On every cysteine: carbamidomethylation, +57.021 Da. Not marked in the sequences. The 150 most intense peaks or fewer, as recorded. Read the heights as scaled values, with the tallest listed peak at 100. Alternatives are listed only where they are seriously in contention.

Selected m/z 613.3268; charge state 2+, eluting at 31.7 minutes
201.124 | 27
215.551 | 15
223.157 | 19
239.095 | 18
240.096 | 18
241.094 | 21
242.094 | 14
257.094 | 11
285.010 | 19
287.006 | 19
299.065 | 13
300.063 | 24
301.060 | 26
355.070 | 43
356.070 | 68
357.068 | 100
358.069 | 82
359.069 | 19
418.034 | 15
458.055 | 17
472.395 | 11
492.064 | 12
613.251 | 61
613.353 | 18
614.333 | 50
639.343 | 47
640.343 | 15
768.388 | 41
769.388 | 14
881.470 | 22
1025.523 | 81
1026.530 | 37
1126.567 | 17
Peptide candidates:
1. VTGSLETK(lac)YR | 0.75
Observed mass: 1224.639 Da
Interpreted peaks:
  201.124 b2
  639.343 y4
  640.343 y4+i
  768.388 y5
  769.388 y5+i
  881.470 y6
  1025.523 y8
  1026.530 y8+i
  1126.567 y9

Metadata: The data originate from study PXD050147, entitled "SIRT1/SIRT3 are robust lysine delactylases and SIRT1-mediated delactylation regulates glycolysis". The biological source of the sample is Homo sapiens. The study asks whether the sirtuins SIRT1 and SIRT3 remove lysine lactylation (Kla) and which proteins they target. Proteins from wild-type, SIRT1 knockout and SIRT3 knockout HepG2 cells were digested, and lactylated or acetylated peptides were enriched with pan-specific antibodies and quantified. Recorded for this sample: strain: HepG2; material: cells; health: hepatoblastoma; genotype: SIRT1 knockout; extract: lysine lactylation peptide enrichment (pan anti-Kla). The sample was digested using trypsin. Acquisition: HCD on Q Exactive HF.